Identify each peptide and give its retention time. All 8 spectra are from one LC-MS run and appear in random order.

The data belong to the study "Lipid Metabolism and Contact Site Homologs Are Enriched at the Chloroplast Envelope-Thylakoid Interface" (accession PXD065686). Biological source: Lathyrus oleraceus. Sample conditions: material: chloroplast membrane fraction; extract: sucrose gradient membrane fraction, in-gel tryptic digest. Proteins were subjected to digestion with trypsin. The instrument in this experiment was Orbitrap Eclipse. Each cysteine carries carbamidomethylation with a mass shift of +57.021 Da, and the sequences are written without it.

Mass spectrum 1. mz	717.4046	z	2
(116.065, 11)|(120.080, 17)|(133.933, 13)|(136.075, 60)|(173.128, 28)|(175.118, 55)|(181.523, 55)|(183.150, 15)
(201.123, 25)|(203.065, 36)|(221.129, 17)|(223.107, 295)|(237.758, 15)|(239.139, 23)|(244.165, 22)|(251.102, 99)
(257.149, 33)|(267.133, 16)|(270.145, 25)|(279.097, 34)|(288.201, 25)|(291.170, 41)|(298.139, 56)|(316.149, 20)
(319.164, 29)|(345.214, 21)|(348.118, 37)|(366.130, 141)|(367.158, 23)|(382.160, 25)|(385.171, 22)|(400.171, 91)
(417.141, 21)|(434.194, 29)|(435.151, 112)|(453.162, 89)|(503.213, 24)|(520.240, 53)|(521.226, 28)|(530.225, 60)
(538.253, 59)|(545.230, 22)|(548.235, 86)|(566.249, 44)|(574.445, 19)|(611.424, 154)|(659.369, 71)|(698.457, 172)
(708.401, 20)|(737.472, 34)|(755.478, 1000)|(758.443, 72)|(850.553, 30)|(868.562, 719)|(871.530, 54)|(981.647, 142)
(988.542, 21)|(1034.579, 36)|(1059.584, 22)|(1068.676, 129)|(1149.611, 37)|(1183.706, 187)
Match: SYDSLLGSPILLR
Certainty: confident, 99%
Peak identities:
(116.065, 11) unassigned|(120.080, 17) unassigned|(133.933, 13) unassigned|(136.075, 60) Imm-Y|(173.128, 28) int(SL-CO)|(175.118, 55) y1|(181.523, 55) unassigned|(183.150, 15) unassigned
(201.123, 25) int(SL)|(203.065, 36) int(DS)|(221.129, 17) unassigned|(223.107, 295) a2|(237.758, 15) unassigned|(239.139, 23) unassigned|(244.165, 22) unassigned|(251.102, 99) b2
(257.149, 33) unassigned|(267.133, 16) unassigned|(270.145, 25) unassigned|(279.097, 34) int(YD)|(288.201, 25) y2|(291.170, 41) unassigned|(298.139, 56) int(DSL-H2O)|(316.149, 20) int(DSL)
(319.164, 29) unassigned|(345.214, 21) unassigned|(348.118, 37) b3-H2O|(366.130, 141) b3|(367.158, 23) unassigned|(382.160, 25) unassigned|(385.171, 22) unassigned|(400.171, 91) unassigned
(417.141, 21) unassigned|(434.194, 29) unassigned|(435.151, 112) b4-H2O|(453.162, 89) b4|(503.213, 24) unassigned|(520.240, 53) unassigned|(521.226, 28) unassigned|(530.225, 60) unassigned
(538.253, 59) a5|(545.230, 22) unassigned|(548.235, 86) b5-H2O|(566.249, 44) b5|(574.445, 19) unassigned|(611.424, 154) y5|(659.369, 71) unassigned|(698.457, 172) y6
(708.401, 20) prec-H2O^2|(737.472, 34) y7-H2O|(755.478, 1000) y7|(758.443, 72) unassigned|(850.553, 30) y8-H2O|(868.562, 719) y8|(871.530, 54) unassigned|(981.647, 142) y9
(988.542, 21) unassigned|(1034.579, 36) unassigned|(1059.584, 22) unassigned|(1068.676, 129) y10|(1149.611, 37) unassigned|(1183.706, 187) y11
RT: 92.6 min

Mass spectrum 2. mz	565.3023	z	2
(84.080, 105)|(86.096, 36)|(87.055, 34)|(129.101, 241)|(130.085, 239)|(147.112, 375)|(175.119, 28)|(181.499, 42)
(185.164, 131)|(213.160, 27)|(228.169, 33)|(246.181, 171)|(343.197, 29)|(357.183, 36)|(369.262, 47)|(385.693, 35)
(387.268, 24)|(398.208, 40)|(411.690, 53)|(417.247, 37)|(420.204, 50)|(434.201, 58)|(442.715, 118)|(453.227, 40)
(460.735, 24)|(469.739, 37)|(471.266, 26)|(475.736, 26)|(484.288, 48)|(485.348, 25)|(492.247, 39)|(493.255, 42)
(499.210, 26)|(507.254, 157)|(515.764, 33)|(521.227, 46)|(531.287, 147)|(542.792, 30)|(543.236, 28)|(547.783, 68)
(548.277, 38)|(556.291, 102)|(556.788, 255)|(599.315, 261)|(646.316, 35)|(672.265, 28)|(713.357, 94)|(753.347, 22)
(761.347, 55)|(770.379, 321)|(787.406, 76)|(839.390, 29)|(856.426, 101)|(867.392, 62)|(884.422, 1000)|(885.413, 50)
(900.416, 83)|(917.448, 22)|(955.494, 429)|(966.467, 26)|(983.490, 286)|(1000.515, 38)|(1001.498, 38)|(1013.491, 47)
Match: VIRDDNGNVK
Certainty: confident, 99%
Peak identities:
(84.080, 105) Imm-K-NH3|(86.096, 36) Imm-L/I|(87.055, 34) Imm-N|(129.101, 241) y1-H2O|(130.085, 239) y1-NH3|(147.112, 375) y1|(175.119, 28) unassigned|(181.499, 42) unassigned
(185.164, 131) a2|(213.160, 27) b2|(228.169, 33) y2-H2O|(246.181, 171) y2|(343.197, 29) y3-NH3|(357.183, 36) b6^2|(369.262, 47) b3|(385.693, 35) b7^2
(387.268, 24) unassigned|(398.208, 40) unassigned|(411.690, 53) unassigned|(417.247, 37) y4|(420.204, 50) unassigned|(434.201, 58) b8-NH3^2|(442.715, 118) b8^2|(453.227, 40) unassigned
(460.735, 24) unassigned|(469.739, 37) unassigned|(471.266, 26) unassigned|(475.736, 26) unassigned|(484.288, 48) b4|(485.348, 25) unassigned|(492.247, 39) b9^2|(493.255, 42) unassigned
(499.210, 26) unassigned|(507.254, 157) y9-NH3^2|(515.764, 33) y9^2|(521.227, 46) unassigned|(531.287, 147) y5|(542.792, 30) unassigned|(543.236, 28) unassigned|(547.783, 68) unassigned
(548.277, 38) unassigned|(556.291, 102) prec-H2O^2|(556.788, 255) prec-NH3^2|(599.315, 261) b5|(646.316, 35) y6|(672.265, 28) unassigned|(713.357, 94) b6|(753.347, 22) b7-NH3
(761.347, 55) y7|(770.379, 321) b7|(787.406, 76) unassigned|(839.390, 29) unassigned|(856.426, 101) a8|(867.392, 62) b8-NH3|(884.422, 1000) b8|(885.413, 50) unassigned
(900.416, 83) y8-NH3|(917.448, 22) y8|(955.494, 429) a9|(966.467, 26) b9-NH3|(983.490, 286) b9|(1000.515, 38) unassigned|(1001.498, 38) unassigned|(1013.491, 47) unassigned
RT: 11.9 min

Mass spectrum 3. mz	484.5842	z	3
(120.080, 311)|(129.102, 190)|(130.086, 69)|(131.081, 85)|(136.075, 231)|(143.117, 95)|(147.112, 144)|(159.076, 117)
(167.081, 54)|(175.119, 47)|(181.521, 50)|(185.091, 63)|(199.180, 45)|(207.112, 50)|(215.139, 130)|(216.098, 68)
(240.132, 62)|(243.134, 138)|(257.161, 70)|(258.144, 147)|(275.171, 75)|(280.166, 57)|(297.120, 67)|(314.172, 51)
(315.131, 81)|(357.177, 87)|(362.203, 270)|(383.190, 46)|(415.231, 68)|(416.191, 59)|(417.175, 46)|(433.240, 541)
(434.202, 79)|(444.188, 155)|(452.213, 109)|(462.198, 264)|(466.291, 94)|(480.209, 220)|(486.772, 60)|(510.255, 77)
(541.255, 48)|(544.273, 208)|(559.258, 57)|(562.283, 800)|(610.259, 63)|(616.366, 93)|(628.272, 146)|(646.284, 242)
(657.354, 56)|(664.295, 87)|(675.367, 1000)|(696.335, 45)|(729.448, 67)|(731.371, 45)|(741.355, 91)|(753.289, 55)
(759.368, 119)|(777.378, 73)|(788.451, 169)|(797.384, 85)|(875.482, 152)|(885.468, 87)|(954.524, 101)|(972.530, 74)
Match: TGSSFPSILEASQK
Certainty: confident, 99%
Peak identities:
(120.080, 311) Imm-F|(129.102, 190) y1-H2O|(130.086, 69) y1-NH3|(131.081, 85) a2|(136.075, 231) unassigned|(143.117, 95) unassigned|(147.112, 144) y1|(159.076, 117) b2
(167.081, 54) int(PS-H2O)|(175.119, 47) unassigned|(181.521, 50) unassigned|(185.091, 63) int(PS)|(199.180, 45) unassigned|(207.112, 50) unassigned|(215.139, 130) int(LE-CO)|(216.098, 68) int(SQ)
(240.132, 62) unassigned|(243.134, 138) int(LE)|(257.161, 70) y2-H2O|(258.144, 147) y2-NH3|(275.171, 75) y2|(280.166, 57) unassigned|(297.120, 67) unassigned|(314.172, 51) int(LEA)
(315.131, 81) b4-H2O|(357.177, 87) unassigned|(362.203, 270) y3|(383.190, 46) unassigned|(415.231, 68) y4-H2O|(416.191, 59) unassigned|(417.175, 46) unassigned|(433.240, 541) y4
(434.202, 79) unassigned|(444.188, 155) unassigned|(452.213, 109) a5|(462.198, 264) b5-H2O|(466.291, 94) unassigned|(480.209, 220) b5|(486.772, 60) y9^2|(510.255, 77) unassigned
(541.255, 48) unassigned|(544.273, 208) y5-H2O|(559.258, 57) unassigned|(562.283, 800) y5|(610.259, 63) unassigned|(616.366, 93) unassigned|(628.272, 146) unassigned|(646.284, 242) b7-H2O
(657.354, 56) y6-H2O|(664.295, 87) b7|(675.367, 1000) y6|(696.335, 45) unassigned|(729.448, 67) unassigned|(731.371, 45) unassigned|(741.355, 91) unassigned|(753.289, 55) unassigned
(759.368, 119) b8-H2O|(777.378, 73) b8|(788.451, 169) y7|(797.384, 85) unassigned|(875.482, 152) y8|(885.468, 87) unassigned|(954.524, 101) y9-H2O|(972.530, 74) y9
RT: 68.4 min

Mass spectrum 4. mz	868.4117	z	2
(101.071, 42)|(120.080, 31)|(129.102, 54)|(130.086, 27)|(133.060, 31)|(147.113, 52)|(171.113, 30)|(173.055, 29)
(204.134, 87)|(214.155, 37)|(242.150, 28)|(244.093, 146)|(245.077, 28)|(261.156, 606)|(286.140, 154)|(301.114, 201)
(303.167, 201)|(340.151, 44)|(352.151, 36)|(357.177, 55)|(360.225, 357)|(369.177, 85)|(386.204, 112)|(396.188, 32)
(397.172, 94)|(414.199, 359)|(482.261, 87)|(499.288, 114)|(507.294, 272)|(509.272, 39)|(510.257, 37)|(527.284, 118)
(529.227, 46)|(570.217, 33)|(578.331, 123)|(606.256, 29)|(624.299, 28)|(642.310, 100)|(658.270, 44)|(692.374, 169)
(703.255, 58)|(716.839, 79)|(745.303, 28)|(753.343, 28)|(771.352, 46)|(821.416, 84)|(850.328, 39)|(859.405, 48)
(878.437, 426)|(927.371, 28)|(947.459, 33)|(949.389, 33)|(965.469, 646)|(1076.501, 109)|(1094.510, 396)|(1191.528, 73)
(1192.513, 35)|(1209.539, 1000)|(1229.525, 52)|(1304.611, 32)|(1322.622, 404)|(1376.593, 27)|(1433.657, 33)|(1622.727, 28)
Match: IGDQLDESGENAFVGGK
Certainty: confident, 99%
Peak identities:
(101.071, 42) Imm-Q|(120.080, 31) Imm-F|(129.102, 54) y1-H2O|(130.086, 27) y1-NH3|(133.060, 31) unassigned|(147.113, 52) y1|(171.113, 30) b2|(173.055, 29) int(GD)
(204.134, 87) y2|(214.155, 37) int(QL-CO)|(242.150, 28) int(QL)|(244.093, 146) int(DQ)|(245.077, 28) int(DE)|(261.156, 606) y3|(286.140, 154) b3|(301.114, 201) int(GDQ)
(303.167, 201) unassigned|(340.151, 44) unassigned|(352.151, 36) unassigned|(357.177, 55) int(DQL)|(360.225, 357) y4|(369.177, 85) unassigned|(386.204, 112) a4|(396.188, 32) b4-H2O
(397.172, 94) b4-NH3|(414.199, 359) b4|(482.261, 87) unassigned|(499.288, 114) a5|(507.294, 272) y5|(509.272, 39) b5-H2O|(510.257, 37) b5-NH3|(527.284, 118) b5
(529.227, 46) unassigned|(570.217, 33) unassigned|(578.331, 123) y6|(606.256, 29) unassigned|(624.299, 28) b6-H2O|(642.310, 100) b6|(658.270, 44) unassigned|(692.374, 169) y7
(703.255, 58) unassigned|(716.839, 79) y14-H2O^2|(745.303, 28) unassigned|(753.343, 28) b7-H2O|(771.352, 46) b7|(821.416, 84) y8|(850.328, 39) unassigned|(859.405, 48) prec-H2O^2
(878.437, 426) y9|(927.371, 28) unassigned|(947.459, 33) y10-H2O|(949.389, 33) unassigned|(965.469, 646) y10|(1076.501, 109) y11-H2O|(1094.510, 396) y11|(1191.528, 73) y12-H2O
(1192.513, 35) y12-NH3|(1209.539, 1000) y12|(1229.525, 52) b12|(1304.611, 32) y13-H2O|(1322.622, 404) y13|(1376.593, 27) b13|(1433.657, 33) y14-NH3|(1622.727, 28) y16
RT: 59.4 min

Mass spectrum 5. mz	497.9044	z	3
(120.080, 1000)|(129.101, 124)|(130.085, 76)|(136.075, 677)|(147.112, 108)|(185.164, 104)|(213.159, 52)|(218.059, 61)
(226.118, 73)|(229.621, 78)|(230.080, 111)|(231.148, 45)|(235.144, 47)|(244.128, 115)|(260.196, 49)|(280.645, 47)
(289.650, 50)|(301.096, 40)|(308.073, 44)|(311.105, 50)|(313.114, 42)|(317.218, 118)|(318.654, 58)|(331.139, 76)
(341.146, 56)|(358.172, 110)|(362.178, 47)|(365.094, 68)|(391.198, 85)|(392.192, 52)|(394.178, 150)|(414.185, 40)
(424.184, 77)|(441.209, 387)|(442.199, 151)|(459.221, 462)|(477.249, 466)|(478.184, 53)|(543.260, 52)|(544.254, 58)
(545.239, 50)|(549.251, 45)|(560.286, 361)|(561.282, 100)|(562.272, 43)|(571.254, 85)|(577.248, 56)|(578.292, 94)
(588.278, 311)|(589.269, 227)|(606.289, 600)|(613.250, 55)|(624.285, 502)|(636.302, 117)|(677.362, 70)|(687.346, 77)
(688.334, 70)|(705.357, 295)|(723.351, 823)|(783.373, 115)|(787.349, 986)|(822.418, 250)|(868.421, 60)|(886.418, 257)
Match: KDNTFVYM[Oxidation]CGLK
Certainty: confident, 99%
Peak identities:
(120.080, 1000) Imm-F|(129.101, 124) y1-H2O|(130.085, 76) y1-NH3|(136.075, 677) Imm-Y|(147.112, 108) y1|(185.164, 104) unassigned|(213.159, 52) unassigned|(218.059, 61) int(CG)
(226.118, 73) b2-H2O|(229.621, 78) unassigned|(230.080, 111) unassigned|(231.148, 45) unassigned|(235.144, 47) unassigned|(244.128, 115) b2|(260.196, 49) y2|(280.645, 47) unassigned
(289.650, 50) unassigned|(301.096, 40) unassigned|(308.073, 44) int(M[Oxidation]C)|(311.105, 50) int(YM[Oxidation])|(313.114, 42) unassigned|(317.218, 118) y3|(318.654, 58) unassigned|(331.139, 76) unassigned
(341.146, 56) b3-NH3|(358.172, 110) b3|(362.178, 47) y6-CH4SO^2|(365.094, 68) int(M[Oxidation]CG)|(391.198, 85) unassigned|(392.192, 52) unassigned|(394.178, 150) y6^2|(414.185, 40) unassigned
(424.184, 77) unassigned|(441.209, 387) b4-H2O|(442.199, 151) unassigned|(459.221, 462) b4|(477.249, 466) y4|(478.184, 53) unassigned|(543.260, 52) unassigned|(544.254, 58) unassigned
(545.239, 50) unassigned|(549.251, 45) unassigned|(560.286, 361) y5-CH4SO|(561.282, 100) unassigned|(562.272, 43) unassigned|(571.254, 85) unassigned|(577.248, 56) unassigned|(578.292, 94) a5
(588.278, 311) b5-H2O|(589.269, 227) unassigned|(606.289, 600) b5|(613.250, 55) unassigned|(624.285, 502) y5|(636.302, 117) unassigned|(677.362, 70) a6|(687.346, 77) b6-H2O
(688.334, 70) b6-NH3|(705.357, 295) b6|(723.351, 823) y6-CH4SO|(783.373, 115) unassigned|(787.349, 986) y6|(822.418, 250) y7-CH4SO|(868.421, 60) b7|(886.418, 257) y7
RT: 39.6 min

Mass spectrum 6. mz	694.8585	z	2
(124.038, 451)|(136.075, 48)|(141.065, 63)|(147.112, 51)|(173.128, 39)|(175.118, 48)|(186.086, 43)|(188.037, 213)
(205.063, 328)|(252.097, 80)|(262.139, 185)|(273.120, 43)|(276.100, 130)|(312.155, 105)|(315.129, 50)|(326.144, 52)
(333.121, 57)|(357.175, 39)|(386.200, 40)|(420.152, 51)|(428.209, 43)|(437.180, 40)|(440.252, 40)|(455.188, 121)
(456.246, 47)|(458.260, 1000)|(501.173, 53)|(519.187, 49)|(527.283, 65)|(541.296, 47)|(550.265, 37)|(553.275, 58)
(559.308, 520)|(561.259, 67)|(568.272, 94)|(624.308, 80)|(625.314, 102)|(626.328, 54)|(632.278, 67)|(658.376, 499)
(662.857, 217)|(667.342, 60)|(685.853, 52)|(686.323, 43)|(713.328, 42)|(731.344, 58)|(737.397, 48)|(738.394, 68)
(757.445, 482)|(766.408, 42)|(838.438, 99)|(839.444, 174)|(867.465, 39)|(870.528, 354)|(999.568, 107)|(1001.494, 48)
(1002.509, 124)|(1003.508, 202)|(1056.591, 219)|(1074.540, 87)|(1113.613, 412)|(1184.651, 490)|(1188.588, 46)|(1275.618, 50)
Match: GM[Oxidation]AGGELVVTPVDK
Certainty: confident, 99%
Peak identities:
(124.038, 451) unassigned|(136.075, 48) unassigned|(141.065, 63) b2-CH4SO|(147.112, 51) y1|(173.128, 39) unassigned|(175.118, 48) unassigned|(186.086, 43) int(AGG)|(188.037, 213) unassigned
(205.063, 328) b2|(252.097, 80) unassigned|(262.139, 185) y2|(273.120, 43) unassigned|(276.100, 130) b3|(312.155, 105) int(PVD)|(315.129, 50) int(AGGE)|(326.144, 52) b5-CH4SO
(333.121, 57) b4|(357.175, 39) int(GGEL)|(386.200, 40) unassigned|(420.152, 51) unassigned|(428.209, 43) unassigned|(437.180, 40) unassigned|(440.252, 40) y4-H2O|(455.188, 121) b6-CH4SO
(456.246, 47) unassigned|(458.260, 1000) y4|(501.173, 53) b6-H2O|(519.187, 49) b6|(527.283, 65) unassigned|(541.296, 47) y5-H2O|(550.265, 37) unassigned|(553.275, 58) unassigned
(559.308, 520) y5|(561.259, 67) unassigned|(568.272, 94) b7-CH4SO|(624.308, 80) unassigned|(625.314, 102) unassigned|(626.328, 54) unassigned|(632.278, 67) unassigned|(658.376, 499) y6
(662.857, 217) prec-CH4SO^2|(667.342, 60) b8-CH4SO|(685.853, 52) prec-H2O^2|(686.323, 43) unassigned|(713.328, 42) b8-H2O|(731.344, 58) b8|(737.397, 48) unassigned|(738.394, 68) unassigned
(757.445, 482) y7|(766.408, 42) b9-CH4SO|(838.438, 99) unassigned|(839.444, 174) unassigned|(867.465, 39) unassigned|(870.528, 354) y8|(999.568, 107) y9|(1001.494, 48) unassigned
(1002.509, 124) unassigned|(1003.508, 202) unassigned|(1056.591, 219) y10|(1074.540, 87) unassigned|(1113.613, 412) y11|(1184.651, 490) y12|(1188.588, 46) unassigned|(1275.618, 50) unassigned
RT: 47.8 min

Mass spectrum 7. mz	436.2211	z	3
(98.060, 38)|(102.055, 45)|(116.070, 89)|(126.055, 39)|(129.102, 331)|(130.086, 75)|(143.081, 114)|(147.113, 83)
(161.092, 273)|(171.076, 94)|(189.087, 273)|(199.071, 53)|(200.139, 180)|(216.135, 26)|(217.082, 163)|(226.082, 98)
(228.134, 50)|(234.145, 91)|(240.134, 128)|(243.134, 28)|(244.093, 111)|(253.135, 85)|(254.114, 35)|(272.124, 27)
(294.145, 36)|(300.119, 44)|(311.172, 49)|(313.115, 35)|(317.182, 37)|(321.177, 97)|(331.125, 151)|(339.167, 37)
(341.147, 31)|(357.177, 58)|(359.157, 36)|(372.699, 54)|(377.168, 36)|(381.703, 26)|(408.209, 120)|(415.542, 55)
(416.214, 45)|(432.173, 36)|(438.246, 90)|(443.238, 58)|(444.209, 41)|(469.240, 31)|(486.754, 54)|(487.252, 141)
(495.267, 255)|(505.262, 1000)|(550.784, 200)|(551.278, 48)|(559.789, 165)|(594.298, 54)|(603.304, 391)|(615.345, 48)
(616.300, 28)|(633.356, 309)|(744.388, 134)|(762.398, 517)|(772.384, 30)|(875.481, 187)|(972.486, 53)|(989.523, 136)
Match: TSENIEKPSSSK
Certainty: confident, 99%
Peak identities:
(98.060, 38) unassigned|(102.055, 45) Imm-E|(116.070, 89) unassigned|(126.055, 39) unassigned|(129.102, 331) y1-H2O|(130.086, 75) y1-NH3|(143.081, 114) unassigned|(147.113, 83) y1
(161.092, 273) y3^2|(171.076, 94) b2-H2O|(189.087, 273) b2|(199.071, 53) int(SE-H2O)|(200.139, 180) int(NI-CO)|(216.135, 26) y2-H2O|(217.082, 163) int(SE)|(226.082, 98) int(EN-H2O)
(228.134, 50) int(NI)|(234.145, 91) y2|(240.134, 128) unassigned|(243.134, 28) int(IE)|(244.093, 111) int(EN)|(253.135, 85) y5^2|(254.114, 35) int(PSS-H2O)|(272.124, 27) int(PSS)
(294.145, 36) unassigned|(300.119, 44) b3-H2O|(311.172, 49) unassigned|(313.115, 35) int(SEN-H2O)|(317.182, 37) y6^2|(321.177, 97) y3|(331.125, 151) int(SEN)|(339.167, 37) int(ENI-H2O)
(341.147, 31) unassigned|(357.177, 58) int(ENI)|(359.157, 36) int(PSSS)|(372.699, 54) y7-H2O^2|(377.168, 36) unassigned|(381.703, 26) y7^2|(408.209, 120) y4|(415.542, 55) unassigned
(416.214, 45) unassigned|(432.173, 36) b4|(438.246, 90) y8^2|(443.238, 58) unassigned|(444.209, 41) int(SENI)|(469.240, 31) unassigned|(486.754, 54) y9-NH3^2|(487.252, 141) y5-H2O
(495.267, 255) y9^2|(505.262, 1000) y5|(550.784, 200) y10-H2O^2|(551.278, 48) y10-NH3^2|(559.789, 165) y10^2|(594.298, 54) y11-H2O^2|(603.304, 391) y11^2|(615.345, 48) y6-H2O
(616.300, 28) unassigned|(633.356, 309) y6|(744.388, 134) y7-H2O|(762.398, 517) y7|(772.384, 30) unassigned|(875.481, 187) y8|(972.486, 53) unassigned|(989.523, 136) y9
RT: 12.2 min

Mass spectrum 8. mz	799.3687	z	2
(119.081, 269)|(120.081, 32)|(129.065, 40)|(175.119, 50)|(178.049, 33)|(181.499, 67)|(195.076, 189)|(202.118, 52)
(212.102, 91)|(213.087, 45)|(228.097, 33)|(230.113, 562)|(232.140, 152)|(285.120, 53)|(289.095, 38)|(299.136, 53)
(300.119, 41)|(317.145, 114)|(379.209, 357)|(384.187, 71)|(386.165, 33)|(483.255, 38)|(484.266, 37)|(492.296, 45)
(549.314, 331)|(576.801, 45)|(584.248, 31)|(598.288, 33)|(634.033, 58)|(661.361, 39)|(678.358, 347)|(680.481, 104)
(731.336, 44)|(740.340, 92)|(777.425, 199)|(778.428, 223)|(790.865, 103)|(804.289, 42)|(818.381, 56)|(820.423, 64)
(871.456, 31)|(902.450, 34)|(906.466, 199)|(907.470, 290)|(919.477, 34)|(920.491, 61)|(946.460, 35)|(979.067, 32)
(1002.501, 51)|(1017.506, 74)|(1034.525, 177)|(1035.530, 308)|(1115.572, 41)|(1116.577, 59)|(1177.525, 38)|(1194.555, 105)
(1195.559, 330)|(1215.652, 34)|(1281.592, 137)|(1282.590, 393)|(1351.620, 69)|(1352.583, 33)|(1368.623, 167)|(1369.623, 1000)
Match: TQSSCQEVEGIFGR
Certainty: confident, 99%
Peak identities:
(119.081, 269) unassigned|(120.081, 32) Imm-F|(129.065, 40) unassigned|(175.119, 50) y1|(178.049, 33) unassigned|(181.499, 67) unassigned|(195.076, 189) unassigned|(202.118, 52) a2
(212.102, 91) b2-H2O|(213.087, 45) b2-NH3|(228.097, 33) unassigned|(230.113, 562) b2|(232.140, 152) y2|(285.120, 53) unassigned|(289.095, 38) int(CQ)|(299.136, 53) b3-H2O
(300.119, 41) b3-NH3|(317.145, 114) b3|(379.209, 357) y3|(384.187, 71) unassigned|(386.165, 33) b4-H2O|(483.255, 38) unassigned|(484.266, 37) unassigned|(492.296, 45) y4
(549.314, 331) y5|(576.801, 45) unassigned|(584.248, 31) unassigned|(598.288, 33) unassigned|(634.033, 58) unassigned|(661.361, 39) unassigned|(678.358, 347) y6|(680.481, 104) unassigned
(731.336, 44) unassigned|(740.340, 92) unassigned|(777.425, 199) y7|(778.428, 223) unassigned|(790.865, 103) unassigned|(804.289, 42) b7-NH3|(818.381, 56) unassigned|(820.423, 64) unassigned
(871.456, 31) unassigned|(902.450, 34) unassigned|(906.466, 199) y8|(907.470, 290) unassigned|(919.477, 34) unassigned|(920.491, 61) unassigned|(946.460, 35) unassigned|(979.067, 32) unassigned
(1002.501, 51) unassigned|(1017.506, 74) y9-NH3|(1034.525, 177) y9|(1035.530, 308) unassigned|(1115.572, 41) unassigned|(1116.577, 59) unassigned|(1177.525, 38) y10-NH3|(1194.555, 105) y10
(1195.559, 330) unassigned|(1215.652, 34) unassigned|(1281.592, 137) y11|(1282.590, 393) unassigned|(1351.620, 69) unassigned|(1352.583, 33) unassigned|(1368.623, 167) y12|(1369.623, 1000) unassigned
RT: 61.0 min